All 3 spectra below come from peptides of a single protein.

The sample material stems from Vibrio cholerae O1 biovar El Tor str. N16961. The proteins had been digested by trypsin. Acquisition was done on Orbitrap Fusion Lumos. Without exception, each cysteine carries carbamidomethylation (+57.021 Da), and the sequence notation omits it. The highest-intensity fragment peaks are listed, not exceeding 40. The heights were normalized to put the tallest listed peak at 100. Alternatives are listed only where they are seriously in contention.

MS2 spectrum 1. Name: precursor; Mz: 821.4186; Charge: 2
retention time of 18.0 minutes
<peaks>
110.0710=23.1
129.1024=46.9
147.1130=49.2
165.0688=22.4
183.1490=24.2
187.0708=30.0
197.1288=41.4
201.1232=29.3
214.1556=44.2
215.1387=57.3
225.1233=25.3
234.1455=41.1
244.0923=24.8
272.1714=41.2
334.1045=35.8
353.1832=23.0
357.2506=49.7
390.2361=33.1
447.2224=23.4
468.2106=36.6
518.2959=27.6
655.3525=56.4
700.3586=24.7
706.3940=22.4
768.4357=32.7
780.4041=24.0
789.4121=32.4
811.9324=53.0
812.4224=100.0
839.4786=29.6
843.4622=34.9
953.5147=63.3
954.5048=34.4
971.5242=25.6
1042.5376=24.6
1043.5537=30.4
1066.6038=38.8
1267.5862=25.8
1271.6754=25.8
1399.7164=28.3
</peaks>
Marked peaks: y1 147.1130; y2 234.1455; y4 390.2361; y5 518.2959; y6 655.3525; y7 768.4357; y8 839.4786; y9 953.5147; y10 1066.6038; y13 1399.7164; y13++ 700.3586; y1-H2O 129.1024; b2-H2O 225.1233; a2 215.1387; parent-H2O++ 812.4224; int(GE) 187.0708; imm H 110.0710
Possible peptides:
1. EIGEM[Oxidation]LNALHQGVSK (0.99)

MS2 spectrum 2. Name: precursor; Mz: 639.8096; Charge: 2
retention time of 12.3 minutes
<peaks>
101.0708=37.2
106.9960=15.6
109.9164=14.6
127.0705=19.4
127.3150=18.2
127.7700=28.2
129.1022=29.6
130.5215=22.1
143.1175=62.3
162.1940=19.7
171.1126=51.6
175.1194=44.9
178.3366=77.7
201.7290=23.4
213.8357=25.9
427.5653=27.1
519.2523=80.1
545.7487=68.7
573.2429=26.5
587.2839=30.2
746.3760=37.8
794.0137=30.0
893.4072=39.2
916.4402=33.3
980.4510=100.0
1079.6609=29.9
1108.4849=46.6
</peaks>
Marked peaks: y1 175.1194; y4 519.2523; y6 746.3760; y7 893.4072; y8 980.4510; y9 1108.4849; b2 171.1126; y9-H2O++ 545.7487; a2 143.1175; imm Q 101.0708
Possible peptides:
1. AVQSM[Oxidation]NISQER (0.99)

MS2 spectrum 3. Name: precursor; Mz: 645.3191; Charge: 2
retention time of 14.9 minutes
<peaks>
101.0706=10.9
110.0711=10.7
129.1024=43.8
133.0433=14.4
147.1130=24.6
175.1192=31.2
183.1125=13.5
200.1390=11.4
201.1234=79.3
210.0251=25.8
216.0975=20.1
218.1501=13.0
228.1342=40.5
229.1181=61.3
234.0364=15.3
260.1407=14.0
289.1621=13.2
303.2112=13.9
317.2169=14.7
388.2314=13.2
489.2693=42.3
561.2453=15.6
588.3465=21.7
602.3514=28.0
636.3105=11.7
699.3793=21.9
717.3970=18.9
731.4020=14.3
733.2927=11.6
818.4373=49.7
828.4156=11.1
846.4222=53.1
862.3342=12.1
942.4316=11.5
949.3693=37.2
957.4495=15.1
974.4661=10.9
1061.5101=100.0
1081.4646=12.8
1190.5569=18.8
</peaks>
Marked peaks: y1 147.1130; y2 218.1501; y3 317.2169; y5 489.2693; y6 602.3514; y7 731.4020; y8 846.4222; y10 1061.5101; y11 1190.5569; b2 229.1181; y1-H2O 129.1024; y2-H2O 200.1390; y8-H2O 828.4156; y9-NH3 957.4495; a2 201.1234; parent-H2O++ 636.3105; int(SQ) 216.0975; imm Q 101.0706
Possible peptides:
1. VESQDEIGDVAK (0.90)

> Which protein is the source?
Methyl-accepting chemotaxis protein (VC_0216, Q9KVD0).

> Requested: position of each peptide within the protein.
VESQDEIGDVAK (262-273), EIGEMLNALHQGVSK (449-463), AVQSMNISQER (464-474).

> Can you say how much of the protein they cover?
The peptides cover 38 of the 564 residues, i.e. 7%.